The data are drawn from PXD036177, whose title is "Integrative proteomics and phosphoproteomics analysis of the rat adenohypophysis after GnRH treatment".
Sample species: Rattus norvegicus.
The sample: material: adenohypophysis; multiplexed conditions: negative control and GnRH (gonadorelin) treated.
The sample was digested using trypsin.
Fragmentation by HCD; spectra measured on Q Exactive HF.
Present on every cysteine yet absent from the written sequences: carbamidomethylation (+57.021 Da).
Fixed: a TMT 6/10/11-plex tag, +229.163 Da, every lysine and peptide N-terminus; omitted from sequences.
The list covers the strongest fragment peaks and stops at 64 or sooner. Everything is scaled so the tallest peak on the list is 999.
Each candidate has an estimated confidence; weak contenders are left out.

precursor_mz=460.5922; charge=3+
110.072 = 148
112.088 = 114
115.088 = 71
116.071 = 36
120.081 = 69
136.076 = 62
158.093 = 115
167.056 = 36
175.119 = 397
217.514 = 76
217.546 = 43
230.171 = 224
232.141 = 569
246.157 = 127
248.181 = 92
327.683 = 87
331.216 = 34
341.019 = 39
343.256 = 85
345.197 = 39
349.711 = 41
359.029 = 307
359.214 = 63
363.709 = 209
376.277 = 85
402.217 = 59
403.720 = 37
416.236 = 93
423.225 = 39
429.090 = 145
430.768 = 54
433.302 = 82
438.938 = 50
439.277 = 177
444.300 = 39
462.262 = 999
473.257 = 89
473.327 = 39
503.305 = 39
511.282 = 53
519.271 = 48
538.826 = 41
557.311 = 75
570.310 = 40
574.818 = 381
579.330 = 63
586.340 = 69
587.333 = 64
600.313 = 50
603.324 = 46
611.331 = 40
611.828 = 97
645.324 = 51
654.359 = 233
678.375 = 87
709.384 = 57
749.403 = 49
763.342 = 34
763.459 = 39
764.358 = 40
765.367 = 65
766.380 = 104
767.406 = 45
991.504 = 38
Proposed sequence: EGPGRPPLDGR
Estimated probability: 99%
Also possible: none in contention
Mods: only the fixed ones; Formula: C56[13C]4H99N18[15N]O18; Mass error: +2.0 ppm; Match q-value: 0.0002
Annotation: y2 at 232.141 | y1 at 175.119 | b9(2+) at 574.818 | y6 at 654.359 | tag ion at 230.171 | b5(2+) at 363.709 | y1-17 at 158.093 | R-17 immonium at 112.088 | b2 at 416.236 | y6(2+) at 327.683 | y5 at 557.311 | b1 at 359.214 | b5-17 at 709.384 | y10(2+) at 511.282 | b10(2+) at 603.324 | b4 at 570.310 | PPLD internal at 423.225 | b6-17(2+) at 403.720 | a1 at 331.216